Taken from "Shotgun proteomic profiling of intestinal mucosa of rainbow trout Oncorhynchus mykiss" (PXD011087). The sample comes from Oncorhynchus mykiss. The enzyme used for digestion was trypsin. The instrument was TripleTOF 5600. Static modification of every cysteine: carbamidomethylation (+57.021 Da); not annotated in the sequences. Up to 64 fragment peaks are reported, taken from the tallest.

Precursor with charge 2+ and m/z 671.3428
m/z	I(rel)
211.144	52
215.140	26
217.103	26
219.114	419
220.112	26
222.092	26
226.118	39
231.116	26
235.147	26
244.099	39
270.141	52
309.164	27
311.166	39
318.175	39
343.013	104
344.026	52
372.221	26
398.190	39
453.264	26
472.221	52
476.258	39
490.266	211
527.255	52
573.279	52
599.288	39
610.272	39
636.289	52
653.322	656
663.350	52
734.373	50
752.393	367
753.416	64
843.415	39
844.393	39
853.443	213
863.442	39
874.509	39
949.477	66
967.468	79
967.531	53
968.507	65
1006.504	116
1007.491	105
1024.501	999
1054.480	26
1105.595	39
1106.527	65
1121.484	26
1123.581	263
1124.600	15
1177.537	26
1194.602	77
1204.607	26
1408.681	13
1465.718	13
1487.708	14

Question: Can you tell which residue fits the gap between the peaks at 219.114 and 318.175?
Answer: Here the gap is 99.061, a match for valine (V) with its residue mass of 99.068.

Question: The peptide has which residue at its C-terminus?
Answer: It is arginine (R).

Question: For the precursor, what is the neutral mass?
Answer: Result 1340.671 Da; calc: (m/z − 1.00728) × 2.

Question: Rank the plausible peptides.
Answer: {"FAVGNTVYSVER": "99%"}

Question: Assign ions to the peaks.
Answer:
219.114  b2+
318.175  b3+
472.221  b5-NH3+
490.266  y4+
636.289  y5-NH3+
653.322  y5+
734.373  y6-H2O+
752.393  y6+
853.443  y7+
949.477  y8-H2O+
967.468  y8+
1006.504  y9-H2O+
1007.491  y9-NH3+
1024.501  y9+
1106.527  y10-NH3+
1123.581  y10+
1194.602  y11+

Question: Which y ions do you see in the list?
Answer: y4, y5, y6, y7, y8, y9, y10 and y11.